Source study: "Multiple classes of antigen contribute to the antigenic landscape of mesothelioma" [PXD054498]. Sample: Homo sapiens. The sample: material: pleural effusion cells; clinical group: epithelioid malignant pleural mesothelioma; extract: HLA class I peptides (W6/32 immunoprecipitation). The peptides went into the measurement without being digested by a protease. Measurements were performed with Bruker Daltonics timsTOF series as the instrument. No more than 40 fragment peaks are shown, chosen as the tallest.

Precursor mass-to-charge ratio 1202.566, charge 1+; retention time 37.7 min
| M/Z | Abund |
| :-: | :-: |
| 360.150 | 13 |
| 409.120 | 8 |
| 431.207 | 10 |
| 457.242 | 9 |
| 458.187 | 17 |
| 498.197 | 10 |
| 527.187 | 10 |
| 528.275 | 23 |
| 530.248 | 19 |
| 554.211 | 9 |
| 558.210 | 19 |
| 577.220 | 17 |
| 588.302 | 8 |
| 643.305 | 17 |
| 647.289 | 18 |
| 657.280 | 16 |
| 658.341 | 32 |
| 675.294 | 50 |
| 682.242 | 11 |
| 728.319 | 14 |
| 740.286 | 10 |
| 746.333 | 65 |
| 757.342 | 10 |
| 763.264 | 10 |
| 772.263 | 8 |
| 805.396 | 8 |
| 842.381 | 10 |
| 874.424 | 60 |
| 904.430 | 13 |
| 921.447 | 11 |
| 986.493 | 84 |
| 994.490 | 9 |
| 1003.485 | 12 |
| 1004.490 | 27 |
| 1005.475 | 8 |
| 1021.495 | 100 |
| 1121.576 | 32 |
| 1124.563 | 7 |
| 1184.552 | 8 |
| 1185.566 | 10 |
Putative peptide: SEPDFVAKFY (confidence 99%)
Mods: none | Calculated mass: 1201.5655 Da | Matched intensity: 58% | Bond coverage: 5 of 9 | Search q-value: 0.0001 | Protein's organism: Homo sapiens | Order taken from the database: S1-E2, P3-V6
Explained peaks: 360.150 is int. PDF | 457.242 is y3 | 528.275 is y4 | 558.210 is b5-H2O | 657.280 is b6-H2O | 675.294 is b6 | 728.319 is b7-H2O | 746.333 is b7 | 874.424 is b8 | 986.493 is y8 | 1003.485 is b9-H2O | 1021.495 is b9 | 1184.552 is precursor-H2O | 1185.566 is precursor-H2O M+1